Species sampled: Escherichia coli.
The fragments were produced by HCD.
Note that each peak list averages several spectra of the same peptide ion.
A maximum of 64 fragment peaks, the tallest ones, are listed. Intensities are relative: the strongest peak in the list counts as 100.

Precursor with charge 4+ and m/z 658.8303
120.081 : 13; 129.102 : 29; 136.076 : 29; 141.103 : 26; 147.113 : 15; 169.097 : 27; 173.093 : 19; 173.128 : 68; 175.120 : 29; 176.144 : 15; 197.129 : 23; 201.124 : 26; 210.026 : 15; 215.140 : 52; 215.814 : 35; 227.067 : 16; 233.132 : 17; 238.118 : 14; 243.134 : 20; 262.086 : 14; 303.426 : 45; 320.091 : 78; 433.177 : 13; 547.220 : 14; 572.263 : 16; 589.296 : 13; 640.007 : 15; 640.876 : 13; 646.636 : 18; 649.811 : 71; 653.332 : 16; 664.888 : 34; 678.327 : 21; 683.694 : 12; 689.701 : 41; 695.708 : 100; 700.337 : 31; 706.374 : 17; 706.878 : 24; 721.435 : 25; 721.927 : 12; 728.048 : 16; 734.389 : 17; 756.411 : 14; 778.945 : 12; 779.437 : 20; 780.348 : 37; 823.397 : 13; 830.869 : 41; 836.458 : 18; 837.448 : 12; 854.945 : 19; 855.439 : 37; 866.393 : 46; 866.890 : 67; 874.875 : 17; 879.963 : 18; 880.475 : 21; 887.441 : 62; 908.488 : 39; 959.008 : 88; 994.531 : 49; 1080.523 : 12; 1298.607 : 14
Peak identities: 175.120 y1 +R, 664.888 y13(2+), 721.435 y14(2+) +L, 778.945 y15(2+) +D, 836.458 y16(2+) +D, 879.963 y17(2+) +S, 908.488 y18(2+) +G, 959.008 y19(2+) +T, 994.531 y20(2+) +A, 695.708 y21(3+) +P, 320.091 b3 +GDM(ox), 433.177 b4 +I, 721.927 y14(2+) 13C, 779.437 y15(2+) 13C, 880.475 y17(2+) 13C
Proposed peptide: GDM(ox)IN(deam)PATGSDDLGGTRASIGNVKLR, probability 0.90
Backbone bonds with an ion: 12 of 25